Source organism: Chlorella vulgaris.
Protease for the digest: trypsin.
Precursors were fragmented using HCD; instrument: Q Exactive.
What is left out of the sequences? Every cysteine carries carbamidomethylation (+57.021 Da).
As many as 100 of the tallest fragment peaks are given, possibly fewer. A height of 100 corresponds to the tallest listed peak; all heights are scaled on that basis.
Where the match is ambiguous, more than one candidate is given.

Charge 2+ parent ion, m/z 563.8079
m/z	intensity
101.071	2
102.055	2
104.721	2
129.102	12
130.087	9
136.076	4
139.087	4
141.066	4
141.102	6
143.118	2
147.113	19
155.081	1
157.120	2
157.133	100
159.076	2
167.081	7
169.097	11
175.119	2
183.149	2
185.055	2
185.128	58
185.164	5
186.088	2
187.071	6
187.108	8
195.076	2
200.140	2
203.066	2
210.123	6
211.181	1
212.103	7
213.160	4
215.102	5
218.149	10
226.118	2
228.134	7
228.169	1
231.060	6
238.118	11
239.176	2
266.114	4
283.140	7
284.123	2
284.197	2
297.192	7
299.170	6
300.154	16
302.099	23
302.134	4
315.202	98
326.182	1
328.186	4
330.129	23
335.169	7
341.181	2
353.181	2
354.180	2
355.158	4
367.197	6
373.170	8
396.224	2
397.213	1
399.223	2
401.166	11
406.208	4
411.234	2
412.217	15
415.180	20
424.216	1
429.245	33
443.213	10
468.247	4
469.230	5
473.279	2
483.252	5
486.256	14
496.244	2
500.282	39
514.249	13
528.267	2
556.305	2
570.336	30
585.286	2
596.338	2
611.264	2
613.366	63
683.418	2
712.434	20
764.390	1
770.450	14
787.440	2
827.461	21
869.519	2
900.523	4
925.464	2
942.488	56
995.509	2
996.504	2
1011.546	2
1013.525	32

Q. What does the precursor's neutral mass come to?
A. The value is 1125.601 Da, the product of (m/z − 1.00728) and 2.

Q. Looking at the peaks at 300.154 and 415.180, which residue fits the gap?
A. A residue mass of 115.027, that of aspartate (D), matches the observed gap of 115.026.

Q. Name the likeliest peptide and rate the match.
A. LADDVLANPAK (prob. 0.99)

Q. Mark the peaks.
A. y1 +K = 147.113, y2 +A = 218.149, y3 +P = 315.202, y4 +N = 429.245, y5 +A = 500.282, y6 +L = 613.366, y7 +V = 712.434, y8 +D = 827.461, y9 +D = 942.488, y10 +A = 1013.525, b2 +LA = 185.128, b3 +D = 300.154, b4 +D = 415.180, b5 +V = 514.249, y1-H2O = 129.102, y1-NH3 = 130.087, y2-H2O = 200.140, y3-H2O = 297.192, y4-H2O = 411.234, y4-NH3 = 412.217, y5-NH3 = 483.252, y6-NH3 = 596.338, y9-NH3 = 925.464, y10-H2O = 995.509, y10-NH3 = 996.504, b5-H2O = 496.244, a2 = 157.133, a5 = 486.256, int PA-CO = 141.102, int AD-CO = 159.076, int PA = 169.097, int VL-CO = 185.164, int AN = 186.088, int AD = 187.071, int DV-CO = 187.108, int DD-CO = 203.066, int NP = 212.103, int VL = 213.160, int DV = 215.102, int DD = 231.060, int ANP = 283.140, int VLA = 284.197, int LAN = 299.170, int ADD = 302.099, int DVL = 328.186, int DDV = 330.129, int ANPA = 354.180, int LANP = 396.224, int DVLA = 399.223, int ADDV = 401.166, int DDVL = 443.213

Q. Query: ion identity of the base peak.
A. The identity of the m/z 157.133 peak is a2: the first 2 residues (LA), charge 1+, minus CO.

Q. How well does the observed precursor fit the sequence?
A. Referenced to the computed m/z of 563.8088, the error is -1.5 ppm.

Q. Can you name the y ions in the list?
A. y1, y2, y3, y4, y5, y6, y7, y8, y9 and y10.

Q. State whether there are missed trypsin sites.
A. None present.